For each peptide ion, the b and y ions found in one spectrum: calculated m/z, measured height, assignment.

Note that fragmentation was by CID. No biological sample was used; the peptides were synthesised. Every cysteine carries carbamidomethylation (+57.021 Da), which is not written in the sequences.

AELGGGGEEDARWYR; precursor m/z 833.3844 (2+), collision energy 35
338.182 3 y2
498.238 3 y7²⁺
524.262 12 y3
591.270 2 y9²⁺
619.781 5 y10²⁺
648.292 5 y11²⁺
664.797 1 b13²⁺
671.299 3 b8
676.803 8 y12²⁺
680.363 2 y4
733.345 100 y13²⁺
746.329 1 b14²⁺
751.400 58 y5
797.866 2 y14²⁺
800.342 6 b9
866.427 6 y6
915.369 13 b10
995.469 4 y7
1142.507 7 b12
1328.587 2 b13
1491.650 12 b14

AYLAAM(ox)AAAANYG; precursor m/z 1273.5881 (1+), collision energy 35
637.301 3 b6
708.339 8 b7
779.376 17 b8
784.329 2 y8
850.413 32 b9
855.367 2 y9
921.450 39 b10
926.404 1 y10
1035.493 23 b11
1039.488 4 y11
1198.556 100 b12

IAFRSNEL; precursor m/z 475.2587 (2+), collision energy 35
185.128 25 b2
244.653 2 b4²⁺
261.145 5 y2
332.197 2 b3
345.190 2 b6²⁺
375.187 4 y3
383.198 4 y6²⁺
409.711 100 b7²⁺
418.717 5 y7²⁺
462.219 10 y4
488.298 10 b4
575.330 3 b5
618.321 8 y5
689.373 12 b6
765.389 80 y6
818.416 56 b7
836.426 19 y7

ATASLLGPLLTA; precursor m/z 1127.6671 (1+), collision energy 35
514.324 31 y5
557.329 5 b6
571.345 69 y6
614.351 8 b7
684.429 40 y7
711.404 5 b8
797.513 9 y8
824.488 33 b9
884.545 5 y9
937.572 100 b10
955.582 3 y10
1038.619 75 b11

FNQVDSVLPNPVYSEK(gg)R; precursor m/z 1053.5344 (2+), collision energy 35
390.177 2 b3
417.257 3 y2
489.246 2 b4
546.299 1 y3
602.309 1 y9²⁺
604.273 4 b5
633.331 9 y4
658.852 1 y10²⁺
790.373 5 b7
796.395 12 y5
858.949 2 y14²⁺
903.457 9 b8
922.979 2 y15²⁺
992.516 16 y7
1106.559 3 y8
1114.553 2 b10
1203.612 100 y9
1310.674 2 b12
1316.696 43 y10
1415.764 4 y11
1473.737 2 b13
1502.796 10 y12
1617.823 7 y13
1716.891 2 y14
1931.950 2 b16